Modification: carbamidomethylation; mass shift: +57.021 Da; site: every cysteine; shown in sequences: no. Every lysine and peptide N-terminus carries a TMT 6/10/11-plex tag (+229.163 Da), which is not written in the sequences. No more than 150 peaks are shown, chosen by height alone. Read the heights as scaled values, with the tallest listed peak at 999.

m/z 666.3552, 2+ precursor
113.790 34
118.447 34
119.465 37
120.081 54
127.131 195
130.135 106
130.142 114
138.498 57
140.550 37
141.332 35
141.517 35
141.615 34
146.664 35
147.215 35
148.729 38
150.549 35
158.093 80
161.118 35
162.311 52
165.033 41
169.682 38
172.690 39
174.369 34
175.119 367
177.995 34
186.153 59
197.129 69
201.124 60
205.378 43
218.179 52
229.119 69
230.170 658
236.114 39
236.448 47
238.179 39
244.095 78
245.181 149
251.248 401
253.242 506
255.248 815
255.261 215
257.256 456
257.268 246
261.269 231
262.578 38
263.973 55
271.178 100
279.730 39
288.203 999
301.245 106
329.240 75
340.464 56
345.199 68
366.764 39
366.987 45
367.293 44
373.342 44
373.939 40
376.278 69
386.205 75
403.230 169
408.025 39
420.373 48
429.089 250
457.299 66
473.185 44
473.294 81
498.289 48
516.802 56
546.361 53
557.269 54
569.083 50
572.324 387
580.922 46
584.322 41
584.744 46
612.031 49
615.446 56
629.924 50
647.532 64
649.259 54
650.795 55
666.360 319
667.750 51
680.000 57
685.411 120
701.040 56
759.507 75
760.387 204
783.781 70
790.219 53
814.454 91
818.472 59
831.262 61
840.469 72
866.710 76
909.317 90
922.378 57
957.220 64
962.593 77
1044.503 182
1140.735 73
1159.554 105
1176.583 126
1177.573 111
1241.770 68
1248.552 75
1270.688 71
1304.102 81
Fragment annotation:
mz,ion
127.131,reporter ion
130.135,reporter ion
130.142,reporter ion
158.093,y1-NH3
175.119,y1
230.170,intact tag
244.095,GAD internal
271.178,y2-NH3
288.203,y2
301.245,a1
329.240,b1
386.205,y3-NH3
403.230,y3
457.299,b3
572.324,b4
666.360,precursor^2
685.411,b5
760.387,y6
814.454,b6
1044.503,b8
Best candidate: VGADLEDDIR
Estimated confidence: very strong
Close rivals: nothing close
Precursor error: +2.0 ppm | Share of listed intensity explained: 37% | Backbone bonds with an ion: 8 of 9 | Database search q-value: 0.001 | Measured neutral mass: 1330.696 Da | Stretches of unproven order: G2-A3

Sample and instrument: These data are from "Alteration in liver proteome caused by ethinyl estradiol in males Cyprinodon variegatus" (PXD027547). Sample species: Cyprinodon variegatus. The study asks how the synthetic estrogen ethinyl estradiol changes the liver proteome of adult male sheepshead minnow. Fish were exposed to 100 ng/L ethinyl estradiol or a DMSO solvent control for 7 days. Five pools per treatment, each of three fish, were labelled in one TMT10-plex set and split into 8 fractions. The sample: run type: fraction series; material: liver; sex: male; TMT mix: 5 ethinyl estradiol 100 ng/L pools and 5 solvent control (DMSO) pools; time: 7 days exposure. Digestion: trypsin. Mass spectrometer used: LTQ Orbitrap Elite.